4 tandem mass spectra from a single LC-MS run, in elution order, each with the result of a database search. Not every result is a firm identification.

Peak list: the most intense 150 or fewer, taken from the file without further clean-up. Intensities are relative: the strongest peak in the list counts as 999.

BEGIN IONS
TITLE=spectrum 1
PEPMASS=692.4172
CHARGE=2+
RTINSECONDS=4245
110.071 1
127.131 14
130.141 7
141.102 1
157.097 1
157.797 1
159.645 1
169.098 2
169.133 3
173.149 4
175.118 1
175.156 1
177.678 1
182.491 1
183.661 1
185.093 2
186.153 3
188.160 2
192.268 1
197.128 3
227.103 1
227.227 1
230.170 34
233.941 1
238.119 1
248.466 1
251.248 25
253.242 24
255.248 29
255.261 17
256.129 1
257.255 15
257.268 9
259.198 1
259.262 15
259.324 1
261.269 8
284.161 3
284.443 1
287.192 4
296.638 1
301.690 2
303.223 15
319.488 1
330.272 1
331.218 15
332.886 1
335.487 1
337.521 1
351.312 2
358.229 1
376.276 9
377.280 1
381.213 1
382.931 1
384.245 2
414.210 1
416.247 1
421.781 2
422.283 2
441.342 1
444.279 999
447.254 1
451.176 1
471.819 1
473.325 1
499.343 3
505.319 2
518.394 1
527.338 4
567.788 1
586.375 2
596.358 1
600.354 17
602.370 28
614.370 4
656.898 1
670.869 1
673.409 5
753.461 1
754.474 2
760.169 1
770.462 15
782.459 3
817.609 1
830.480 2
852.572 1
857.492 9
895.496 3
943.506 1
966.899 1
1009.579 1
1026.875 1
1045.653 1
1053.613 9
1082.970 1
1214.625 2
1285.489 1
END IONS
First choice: (+229.16)-TPVSPAPEK(+229.16) [75%]
Peaks accounted for: y1 at 376.276, y2 at 505.319, y3 at 602.370, y4 at 673.409, y5 at 770.462, y6 at 857.492, y8 at 1053.613, b1 at 331.218, b3 at 527.338, b4 at 614.370, b6 at 782.459, b4-18 at 596.358, a1 at 303.223, a3 at 499.343, a4 at 586.375, intact tag at 230.170, reporter ion at 127.131, reporter ion at 130.141, y1+i at 377.280

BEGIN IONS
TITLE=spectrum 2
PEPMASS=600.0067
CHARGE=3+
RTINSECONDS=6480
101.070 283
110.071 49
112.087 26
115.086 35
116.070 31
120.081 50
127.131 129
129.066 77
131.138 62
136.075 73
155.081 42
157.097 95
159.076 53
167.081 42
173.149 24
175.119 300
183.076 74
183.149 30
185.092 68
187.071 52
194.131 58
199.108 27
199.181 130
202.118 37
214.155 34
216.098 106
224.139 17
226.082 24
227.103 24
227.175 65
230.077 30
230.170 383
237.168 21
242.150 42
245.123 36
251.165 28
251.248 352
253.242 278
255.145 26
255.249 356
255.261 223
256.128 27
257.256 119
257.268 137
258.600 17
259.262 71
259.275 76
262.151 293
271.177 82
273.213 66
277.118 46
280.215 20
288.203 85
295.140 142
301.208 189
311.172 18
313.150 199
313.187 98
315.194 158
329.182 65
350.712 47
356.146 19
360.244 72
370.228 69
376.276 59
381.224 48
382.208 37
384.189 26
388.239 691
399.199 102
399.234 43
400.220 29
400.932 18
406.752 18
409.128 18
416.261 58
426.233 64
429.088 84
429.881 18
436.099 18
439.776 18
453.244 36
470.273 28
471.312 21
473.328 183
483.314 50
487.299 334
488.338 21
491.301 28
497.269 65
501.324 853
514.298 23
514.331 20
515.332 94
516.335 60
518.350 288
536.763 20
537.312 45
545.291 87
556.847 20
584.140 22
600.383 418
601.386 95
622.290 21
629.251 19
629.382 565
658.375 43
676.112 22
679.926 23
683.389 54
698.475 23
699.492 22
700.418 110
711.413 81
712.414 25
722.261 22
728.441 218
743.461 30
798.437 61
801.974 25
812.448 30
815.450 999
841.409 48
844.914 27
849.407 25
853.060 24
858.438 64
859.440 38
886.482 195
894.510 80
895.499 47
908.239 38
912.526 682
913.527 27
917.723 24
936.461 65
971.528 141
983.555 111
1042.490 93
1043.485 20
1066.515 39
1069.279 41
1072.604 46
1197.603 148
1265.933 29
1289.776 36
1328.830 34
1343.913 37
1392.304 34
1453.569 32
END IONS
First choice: (+229.16)-ASLQADAPSQLAQIR [99%]
Elemental formula: C74[13C]4H133N22[15N]O25
Share of listed intensity explained: 57%
Bonds covered: 12 of 14
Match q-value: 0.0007
Peaks accounted for: y1 at 175.119, y2 at 288.203, y3 at 416.261, y4 at 487.299, y6 at 728.441, y8 at 912.526, b1 at 301.208, b2 at 388.239, b3 at 501.324, b4 at 629.382, b5 at 700.418, b6 at 815.450, b7 at 886.482, y2-17 at 271.177, y3-17 at 399.234, y4-17 at 470.273, y6-17 at 711.413, y8-18 at 894.510, y8-17 at 895.499, b2-18 at 370.228, b3-18 at 483.314, b5-17 at 683.389, a1 at 273.213, a2 at 360.244, a3 at 473.328, a4 at 601.386, internal PS-28 at 157.097, internal AD-28 at 159.076, internal PS-18 at 167.081, internal PS at 185.092, internal AD at 187.071, internal LQ-28 at 214.155, internal SQ at 216.098, internal LQ at 242.150, internal APS at 256.128, internal PSQ-18 at 295.140, internal SLQ-18 at 311.172, internal PSQ at 313.150, internal LQA at 313.187, internal SLQ at 329.182, internal APSQ at 384.189, internal SLQA at 400.220, internal PSQL at 426.233, internal PSQLA at 497.269, Q immonium at 101.070, R-17 immonium at 112.087, intact tag at 230.170, reporter ion at 127.131, reporter ion at 131.138, y6-17+i at 712.414, y8+i at 913.527

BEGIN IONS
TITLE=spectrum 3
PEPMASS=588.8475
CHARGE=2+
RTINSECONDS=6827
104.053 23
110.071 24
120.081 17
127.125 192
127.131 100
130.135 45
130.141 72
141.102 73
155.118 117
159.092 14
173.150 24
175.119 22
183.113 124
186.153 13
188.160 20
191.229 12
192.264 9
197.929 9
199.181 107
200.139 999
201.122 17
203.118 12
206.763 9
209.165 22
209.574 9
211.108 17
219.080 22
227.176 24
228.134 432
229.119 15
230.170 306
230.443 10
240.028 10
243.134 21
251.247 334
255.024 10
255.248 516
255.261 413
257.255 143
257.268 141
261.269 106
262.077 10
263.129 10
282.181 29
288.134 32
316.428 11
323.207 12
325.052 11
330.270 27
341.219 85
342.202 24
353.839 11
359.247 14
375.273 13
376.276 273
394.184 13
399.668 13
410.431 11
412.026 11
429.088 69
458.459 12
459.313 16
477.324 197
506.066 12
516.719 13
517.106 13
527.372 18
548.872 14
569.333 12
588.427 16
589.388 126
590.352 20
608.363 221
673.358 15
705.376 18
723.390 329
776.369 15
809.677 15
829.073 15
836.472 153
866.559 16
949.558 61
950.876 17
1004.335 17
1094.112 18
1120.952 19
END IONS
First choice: NILIDMTK(+229.16) [99%]
Elemental formula: C49[13C]4H94N11[15N]O15S
Share of listed intensity explained: 57%
Bonds covered: 6 of 7
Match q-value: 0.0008
Peaks accounted for: y1 at 376.276, y2 at 477.324, y3 at 608.363, y4 at 723.390, y5 at 836.472, y6 at 949.558, b2 at 228.134, b3 at 341.219, b5 at 569.333, y1-17 at 359.247, y2-18 at 459.313, y3-18 at 590.352, y4-18 at 705.376, b2-17 at 211.108, b3-18 at 323.207, a2 at 200.139, internal IL-28 at 199.181, internal ID-28 at 201.122, internal IL at 227.176, internal ID at 229.119, internal LID at 342.202, M immonium at 104.053, intact tag at 230.170, reporter ion at 127.125, reporter ion at 127.131, reporter ion at 130.135, reporter ion at 130.141

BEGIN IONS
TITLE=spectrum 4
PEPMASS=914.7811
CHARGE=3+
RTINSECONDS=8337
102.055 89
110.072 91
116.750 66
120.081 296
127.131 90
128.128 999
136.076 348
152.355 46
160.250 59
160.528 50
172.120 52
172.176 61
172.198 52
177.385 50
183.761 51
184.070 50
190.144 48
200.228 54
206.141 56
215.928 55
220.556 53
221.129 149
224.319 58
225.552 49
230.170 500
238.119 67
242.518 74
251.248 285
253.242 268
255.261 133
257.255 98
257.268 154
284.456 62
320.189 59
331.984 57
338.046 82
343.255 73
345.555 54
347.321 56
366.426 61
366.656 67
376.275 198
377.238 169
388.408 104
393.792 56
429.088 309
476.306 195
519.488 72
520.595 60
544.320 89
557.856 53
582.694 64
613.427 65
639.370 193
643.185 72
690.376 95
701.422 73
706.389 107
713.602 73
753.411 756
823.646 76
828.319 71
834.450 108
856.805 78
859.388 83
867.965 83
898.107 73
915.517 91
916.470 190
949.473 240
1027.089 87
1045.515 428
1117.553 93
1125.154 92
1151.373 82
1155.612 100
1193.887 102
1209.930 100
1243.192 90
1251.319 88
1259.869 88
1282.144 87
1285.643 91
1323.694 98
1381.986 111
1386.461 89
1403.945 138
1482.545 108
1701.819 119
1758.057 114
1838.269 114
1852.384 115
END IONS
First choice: (+229.16)-FVYNYEAETFNSVN(+0.98)GASNEK(+229.16) [80%]
Peaks accounted for: y1 at 376.275, y4 at 706.389, y6 at 834.450, y7 at 949.473, b1 at 377.238, b2 at 476.306, b3 at 639.370, b4 at 753.411, b5 at 916.470, b6 at 1045.515, y9-18 at 1117.553, E immonium at 102.055, F immonium at 120.081, Y immonium at 136.076, intact tag at 230.170, reporter ion at 127.131, reporter ion at 128.128

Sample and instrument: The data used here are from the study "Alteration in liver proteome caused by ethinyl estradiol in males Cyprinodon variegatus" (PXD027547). Taxon: Cyprinodon variegatus. Sample details: run type: fraction series; material: liver; sex: male; TMT mix: 5 ethinyl estradiol 100 ng/L pools and 5 solvent control (DMSO) pools; time: 7 days exposure. Digestion protease: trypsin. Which instrument? LTQ Orbitrap Elite.